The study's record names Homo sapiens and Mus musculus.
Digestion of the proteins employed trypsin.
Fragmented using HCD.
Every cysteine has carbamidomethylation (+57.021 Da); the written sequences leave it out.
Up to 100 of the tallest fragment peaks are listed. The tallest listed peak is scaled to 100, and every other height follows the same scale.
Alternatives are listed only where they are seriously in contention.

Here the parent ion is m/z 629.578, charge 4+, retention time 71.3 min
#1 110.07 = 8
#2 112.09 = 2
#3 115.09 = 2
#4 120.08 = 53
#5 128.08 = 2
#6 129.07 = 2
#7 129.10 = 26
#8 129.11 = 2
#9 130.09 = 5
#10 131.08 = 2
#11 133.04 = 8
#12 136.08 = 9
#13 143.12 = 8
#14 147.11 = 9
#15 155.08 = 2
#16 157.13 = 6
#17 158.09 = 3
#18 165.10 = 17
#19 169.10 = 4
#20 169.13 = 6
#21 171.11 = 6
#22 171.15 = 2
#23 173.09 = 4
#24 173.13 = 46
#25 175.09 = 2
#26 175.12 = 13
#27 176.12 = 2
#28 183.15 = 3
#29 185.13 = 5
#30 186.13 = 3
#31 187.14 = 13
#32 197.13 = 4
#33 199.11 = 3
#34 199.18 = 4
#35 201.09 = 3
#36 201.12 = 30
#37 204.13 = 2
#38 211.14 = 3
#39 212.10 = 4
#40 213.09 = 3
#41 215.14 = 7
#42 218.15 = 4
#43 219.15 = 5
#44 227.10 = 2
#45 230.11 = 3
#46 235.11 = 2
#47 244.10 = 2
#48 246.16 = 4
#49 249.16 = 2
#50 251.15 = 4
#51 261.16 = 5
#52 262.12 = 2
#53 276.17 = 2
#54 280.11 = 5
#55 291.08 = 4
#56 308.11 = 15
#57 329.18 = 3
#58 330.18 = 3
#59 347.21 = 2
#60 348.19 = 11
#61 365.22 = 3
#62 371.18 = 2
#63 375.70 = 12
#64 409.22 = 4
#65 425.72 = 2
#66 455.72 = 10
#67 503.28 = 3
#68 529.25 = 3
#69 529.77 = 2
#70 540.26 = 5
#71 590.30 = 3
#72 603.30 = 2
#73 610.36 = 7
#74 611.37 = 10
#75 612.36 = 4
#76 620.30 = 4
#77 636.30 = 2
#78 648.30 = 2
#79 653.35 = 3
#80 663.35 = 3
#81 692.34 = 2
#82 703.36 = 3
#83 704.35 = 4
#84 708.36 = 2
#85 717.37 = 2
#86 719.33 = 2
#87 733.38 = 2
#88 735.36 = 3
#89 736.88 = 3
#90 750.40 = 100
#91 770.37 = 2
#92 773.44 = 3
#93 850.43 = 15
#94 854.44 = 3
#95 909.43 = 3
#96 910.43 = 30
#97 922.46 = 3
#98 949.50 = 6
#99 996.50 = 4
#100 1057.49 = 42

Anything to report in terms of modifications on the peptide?
No, none.

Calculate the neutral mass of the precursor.
2514.283 Da, the result of (m/z minus 1.00728) times 4.

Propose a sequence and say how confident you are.
TLNPVFNEQFTFKVPYSELGGK, secure

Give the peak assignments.
immonium F	120.08
y1-H2O	129.10
y8	850.43
a2	187.14
immonium Y	136.08
y1	147.11
b2	215.14
y9	949.50
y3	261.16
y1-NH3	130.09
b2-H2O	197.13
y13^2	736.88
y2-H2O	186.13
y12^2	663.35
y5	503.28
y16^2	922.46
b3	329.18
y2	204.13
y3^2	131.08
y8^2	425.72

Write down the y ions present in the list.
y1, y2, y3, y5, y8, y9, y12, y13 and y16.